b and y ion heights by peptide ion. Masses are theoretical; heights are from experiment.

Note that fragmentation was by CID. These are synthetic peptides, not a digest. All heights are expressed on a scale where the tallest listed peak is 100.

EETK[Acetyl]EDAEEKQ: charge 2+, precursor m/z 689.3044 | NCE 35
peak_mz=259.0925 | rel=28 | ion=b2
peak_mz=275.1714 | rel=53 | ion=y2
peak_mz=302.6505 | rel=5 | ion=y5²⁺
peak_mz=330.1478 | rel=17 | ion=b5²⁺
peak_mz=360.1401 | rel=8 | ion=b3
peak_mz=387.6613 | rel=13 | ion=b6²⁺
peak_mz=404.2140 | rel=68 | ion=y3
peak_mz=423.1798 | rel=2 | ion=b7²⁺
peak_mz=487.7011 | rel=13 | ion=b8²⁺
peak_mz=530.2457 | rel=6 | ion=b4
peak_mz=533.2566 | rel=65 | ion=y4
peak_mz=552.2224 | rel=14 | ion=b9²⁺
peak_mz=560.2618 | rel=100 | ion=y9²⁺
peak_mz=604.2937 | rel=52 | ion=y5
peak_mz=616.2699 | rel=32 | ion=b10²⁺
peak_mz=624.7831 | rel=57 | ion=y10²⁺
peak_mz=659.2883 | rel=38 | ion=b5
peak_mz=719.3206 | rel=78 | ion=y6
peak_mz=774.3152 | rel=12 | ion=b6
peak_mz=845.3523 | rel=14 | ion=b7
peak_mz=848.3632 | rel=73 | ion=y7
peak_mz=974.3949 | rel=36 | ion=b8
peak_mz=1018.4688 | rel=18 | ion=y8
peak_mz=1103.4375 | rel=37 | ion=b9
peak_mz=1119.5165 | rel=15 | ion=y9
peak_mz=1231.5325 | rel=79 | ion=b10

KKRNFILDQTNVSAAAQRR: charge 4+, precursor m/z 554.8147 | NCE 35
peak_mz=175.1190 | rel=4 | ion=y1
peak_mz=331.2201 | rel=1 | ion=y2
peak_mz=336.6986 | rel=2 | ion=y6²⁺
peak_mz=337.7085 | rel=3 | ion=b5²⁺
peak_mz=380.2146 | rel=23 | ion=y7²⁺
peak_mz=394.2505 | rel=36 | ion=b6²⁺
peak_mz=401.2180 | rel=1 | ion=y11³⁺
peak_mz=413.2983 | rel=2 | ion=b3
peak_mz=429.7488 | rel=4 | ion=y8²⁺
peak_mz=439.5604 | rel=2 | ion=y12³⁺
peak_mz=450.7925 | rel=34 | ion=b7²⁺
peak_mz=453.5895 | rel=2 | ion=b11³⁺
peak_mz=459.2786 | rel=4 | ion=y3
peak_mz=477.2551 | rel=3 | ion=y13³⁺
peak_mz=486.7703 | rel=14 | ion=y9²⁺
peak_mz=508.3060 | rel=20 | ion=b8²⁺
peak_mz=514.9498 | rel=3 | ion=y14³⁺
peak_mz=515.6230 | rel=2 | ion=b13³⁺
peak_mz=527.3412 | rel=7 | ion=b4
peak_mz=530.3157 | rel=4 | ion=y4
peak_mz=537.2941 | rel=49 | ion=y10²⁺
peak_mz=539.3020 | rel=11 | ion=b14³⁺
peak_mz=562.9810 | rel=2 | ion=b15³⁺
peak_mz=563.9725 | rel=4 | ion=y15³⁺
peak_mz=572.3353 | rel=7 | ion=b9²⁺
peak_mz=586.6601 | rel=1 | ion=b16³⁺
peak_mz=601.3528 | rel=42 | ion=y5
peak_mz=601.9869 | rel=35 | ion=y16³⁺
peak_mz=622.8591 | rel=4 | ion=b10²⁺
peak_mz=629.3463 | rel=3 | ion=b17³⁺
peak_mz=654.0206 | rel=12 | ion=y17³⁺
peak_mz=658.8369 | rel=59 | ion=y12²⁺
peak_mz=672.3900 | rel=2 | ion=y6
peak_mz=674.4097 | rel=5 | ion=b5
peak_mz=679.8806 | rel=5 | ion=b11²⁺
peak_mz=681.3800 | rel=6 | ion=b18³⁺
peak_mz=696.7189 | rel=52 | ion=y18³⁺
peak_mz=715.3790 | rel=100 | ion=y13²⁺
peak_mz=729.4148 | rel=2 | ion=b12²⁺
peak_mz=759.4220 | rel=3 | ion=y7
peak_mz=771.9210 | rel=4 | ion=y14²⁺
peak_mz=772.9308 | rel=6 | ion=b13²⁺
peak_mz=787.4937 | rel=6 | ion=b6
peak_mz=808.4493 | rel=3 | ion=b14²⁺
peak_mz=843.9680 | rel=1 | ion=b15²⁺
peak_mz=845.4552 | rel=2 | ion=y15²⁺
peak_mz=900.5778 | rel=2 | ion=b7
peak_mz=902.4766 | rel=1 | ion=y16²⁺
peak_mz=1015.6047 | rel=1 | ion=b8

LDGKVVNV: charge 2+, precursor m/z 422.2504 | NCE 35
peak_mz=229.1183 | rel=55 | ion=b2
peak_mz=232.1292 | rel=9 | ion=y2
peak_mz=286.1397 | rel=2 | ion=b3
peak_mz=306.6894 | rel=2 | ion=b6²⁺
peak_mz=308.1949 | rel=4 | ion=y6²⁺
peak_mz=331.1976 | rel=2 | ion=y3
peak_mz=363.7109 | rel=47 | ion=b7²⁺
peak_mz=365.7083 | rel=3 | ion=y7²⁺
peak_mz=414.2347 | rel=52 | ion=b4
peak_mz=430.2660 | rel=1 | ion=y4
peak_mz=513.3031 | rel=3 | ion=b5
peak_mz=558.3610 | rel=2 | ion=y5
peak_mz=612.3715 | rel=12 | ion=b6
peak_mz=615.3824 | rel=100 | ion=y6
peak_mz=726.4145 | rel=31 | ion=b7
peak_mz=730.4094 | rel=23 | ion=y7

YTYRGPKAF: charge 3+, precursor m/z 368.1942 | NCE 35
peak_mz=166.0863 | rel=7 | ion=y1
peak_mz=237.1234 | rel=26 | ion=y2
peak_mz=265.1183 | rel=18 | ion=b2
peak_mz=292.6450 | rel=4 | ion=b4²⁺
peak_mz=321.1557 | rel=1 | ion=b5²⁺
peak_mz=338.2005 | rel=5 | ion=y6²⁺
peak_mz=419.7321 | rel=100 | ion=y7²⁺
peak_mz=433.7296 | rel=2 | ion=b7²⁺
peak_mz=462.2711 | rel=3 | ion=y4
peak_mz=469.2481 | rel=9 | ion=b8²⁺
peak_mz=470.2560 | rel=94 | ion=y8²⁺
peak_mz=519.2925 | rel=2 | ion=y5